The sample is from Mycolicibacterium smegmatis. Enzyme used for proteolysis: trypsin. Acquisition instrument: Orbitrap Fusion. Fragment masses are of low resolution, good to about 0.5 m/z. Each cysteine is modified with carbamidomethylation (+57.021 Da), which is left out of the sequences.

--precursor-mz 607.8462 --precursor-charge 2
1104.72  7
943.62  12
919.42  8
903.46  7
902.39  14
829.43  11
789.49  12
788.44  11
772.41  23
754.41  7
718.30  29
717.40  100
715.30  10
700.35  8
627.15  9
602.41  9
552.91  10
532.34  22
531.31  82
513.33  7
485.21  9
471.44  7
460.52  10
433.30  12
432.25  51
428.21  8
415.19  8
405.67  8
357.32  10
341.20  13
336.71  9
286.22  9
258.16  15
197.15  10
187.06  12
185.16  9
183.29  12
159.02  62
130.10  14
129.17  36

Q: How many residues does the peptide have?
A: 12 residues.

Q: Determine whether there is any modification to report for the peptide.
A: Nope.

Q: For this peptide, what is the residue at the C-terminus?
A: That is arginine (R).

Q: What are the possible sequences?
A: SALNGGLNLSIR [almost certain]

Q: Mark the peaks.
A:
- y5, 602.41
- y6, 715.30
- y7, 772.41
- y8, 829.43
- y9, 943.62
- b2, 159.02
- y4-NH3, 471.44
- y7-H2O, 754.41
- a5 or y8++, 415.19